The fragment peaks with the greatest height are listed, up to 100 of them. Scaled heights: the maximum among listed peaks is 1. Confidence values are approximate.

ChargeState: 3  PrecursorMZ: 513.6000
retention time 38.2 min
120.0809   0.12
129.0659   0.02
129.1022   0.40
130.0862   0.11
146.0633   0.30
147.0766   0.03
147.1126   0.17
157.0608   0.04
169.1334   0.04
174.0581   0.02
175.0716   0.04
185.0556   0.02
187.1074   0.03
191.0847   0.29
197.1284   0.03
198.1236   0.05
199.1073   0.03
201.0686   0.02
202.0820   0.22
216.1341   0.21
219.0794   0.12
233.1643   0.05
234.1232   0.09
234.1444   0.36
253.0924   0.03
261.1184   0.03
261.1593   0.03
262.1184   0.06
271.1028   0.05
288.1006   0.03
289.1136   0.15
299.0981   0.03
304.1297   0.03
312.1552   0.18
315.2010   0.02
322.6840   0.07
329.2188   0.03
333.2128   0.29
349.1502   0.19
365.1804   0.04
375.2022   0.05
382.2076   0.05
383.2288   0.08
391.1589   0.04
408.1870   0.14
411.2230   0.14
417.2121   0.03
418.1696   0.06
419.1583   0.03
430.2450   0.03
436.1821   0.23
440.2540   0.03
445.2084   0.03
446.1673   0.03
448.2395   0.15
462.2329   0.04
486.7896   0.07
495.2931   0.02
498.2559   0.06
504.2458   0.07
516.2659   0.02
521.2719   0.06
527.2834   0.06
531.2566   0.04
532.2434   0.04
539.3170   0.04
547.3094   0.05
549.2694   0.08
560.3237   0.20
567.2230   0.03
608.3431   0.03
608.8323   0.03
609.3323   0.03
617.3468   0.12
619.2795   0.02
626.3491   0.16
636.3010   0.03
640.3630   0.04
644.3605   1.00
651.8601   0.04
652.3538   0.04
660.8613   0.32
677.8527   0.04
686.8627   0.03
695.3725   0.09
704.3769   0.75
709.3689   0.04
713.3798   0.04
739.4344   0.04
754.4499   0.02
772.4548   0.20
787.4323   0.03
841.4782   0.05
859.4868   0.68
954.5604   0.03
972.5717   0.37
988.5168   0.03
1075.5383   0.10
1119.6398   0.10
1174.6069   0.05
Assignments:
- 147.1126: y1 +K
- 234.1444: y2 +S
- 333.2128: y3 +V
- 448.2395: y4 +D
- 547.3094: y5 +V
- 644.3605: y6 +P
- 322.6840: y6++
- 772.4548: y7 +K
- 859.4868: y8 +S
- 430.2450: y8++
- 972.5717: y9 +L
- 486.7896: y9++
- 1119.6398: y10 +F
- 560.3237: y10++
- 617.3468: y11++ +N
- 660.8613: y12++ +S
- 704.3769: y13++ +S
- 219.0794: b2 +MS
- 567.2230: b5 +SNF
- 129.1022: y1-H2O
- 130.0862: y1-NH3
- 216.1341: y2-H2O
- 315.2010: y3-H2O
- 626.3491: y6-H2O
- 754.4499: y7-H2O
- 841.4782: y8-H2O
- 954.5604: y9-H2O
- 608.3431: y11-H2O++
- 608.8323: y11-NH3++
- 651.8601: y12-H2O++
- 652.3538: y12-NH3++
- 695.3725: y13-H2O++
- 201.0686: b2-H2O
- 288.1006: b3-H2O
- 191.0847: a2
- 147.0766: internal-SS-CO
- 157.0608: internal-SS-H2O
- 169.1334: internal-PV-CO
- 175.0716: internal-SS
- 187.1074: internal-VS
- 197.1284: internal-PV
- 202.0820: internal-SN
- 233.1643: internal-FL-CO
- 234.1232: internal-NF-CO
- 261.1593: internal-FL
- 262.1184: internal-NF
- 271.1028: internal-SSN-H2O
- 289.1136: internal-SSN
- 312.1552: internal-PVD
- 329.2188: internal-LSK
- 349.1502: internal-SNF
- 375.2022: internal-NFL
- 411.2230: internal-PVDV
- 436.1821: internal-SSNF
- 462.2329: internal-SNFL
- 498.2559: internal-PVDVS
- 120.0809: immonium F
- 609.3323: y11-NH3++ 13C
Peptide call: MSSNFLSKPVDVSK
Confidence: confident, 99%
Other candidates: none close
Mods: none | Calculated monoisotopic mass: 1537.7810 Da | Error: -1.9 ppm | Bond coverage: 13 of 13 | Source protein: Phosphoserine aminotransferase (PSAT1, Q9Y617) | Location: 177-190 | Taxon: Homo sapiens | Order not fixed by the main ion series: none

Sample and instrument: Origin (species): Homo sapiens. Acquired with HCD fragmentation.